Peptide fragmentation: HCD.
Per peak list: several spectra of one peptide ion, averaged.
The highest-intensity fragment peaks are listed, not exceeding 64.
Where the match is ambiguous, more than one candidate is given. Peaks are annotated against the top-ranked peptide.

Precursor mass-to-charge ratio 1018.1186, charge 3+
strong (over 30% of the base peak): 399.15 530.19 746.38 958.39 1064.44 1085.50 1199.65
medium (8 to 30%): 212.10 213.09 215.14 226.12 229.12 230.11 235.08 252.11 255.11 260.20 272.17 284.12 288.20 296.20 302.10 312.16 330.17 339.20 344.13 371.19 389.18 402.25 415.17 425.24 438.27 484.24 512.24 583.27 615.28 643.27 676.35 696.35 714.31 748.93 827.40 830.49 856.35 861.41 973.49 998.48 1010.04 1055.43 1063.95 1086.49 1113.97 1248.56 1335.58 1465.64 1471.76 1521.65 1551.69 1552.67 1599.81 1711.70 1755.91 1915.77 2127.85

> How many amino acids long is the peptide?
Length: 27 residues.

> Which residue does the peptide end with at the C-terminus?
R, that is, arginine.

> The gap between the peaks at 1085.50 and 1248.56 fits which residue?
Subtraction gives 163.06, which matches the residue mass of tyrosine (Y) (163.06).

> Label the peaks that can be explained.
internal PDA 284.12
y2 288.20
internal DAD 302.10
b3 344.13
internal ADIA 371.19
internal PDAD 399.15
y3 402.25
b4 415.17
internal PDADI 512.24
b5 530.19
internal PDADIA 583.27
a6 615.28
b6 643.27
b7 714.31
y6 746.38
b8 827.40
y14^2 856.35
y7 861.41
y16^2 958.39
y8 998.48
y18-NH3^2 1055.43
y18^2 1063.95
y9 1085.50
y9 13C 1086.49
y10 1248.56
y11 1335.58
y13 1551.69
y13 13C 1552.67
y14 1711.70
y16 1915.77

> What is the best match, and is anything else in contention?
{"MPDADIAIVPNGFC(cam)SESYSHDNTENLR": "99%"}

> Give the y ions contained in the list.
y2, y3, y6, y7, y8, y9, y10, y11, y13, y14, y16 and y18.

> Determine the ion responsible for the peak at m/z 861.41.
You are looking at y7 at m/z 861.41, which corresponds to the last 7 residues (DNTENLR), charge 1+.

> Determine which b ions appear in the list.
b3, b4, b5, b6, b7 and b8.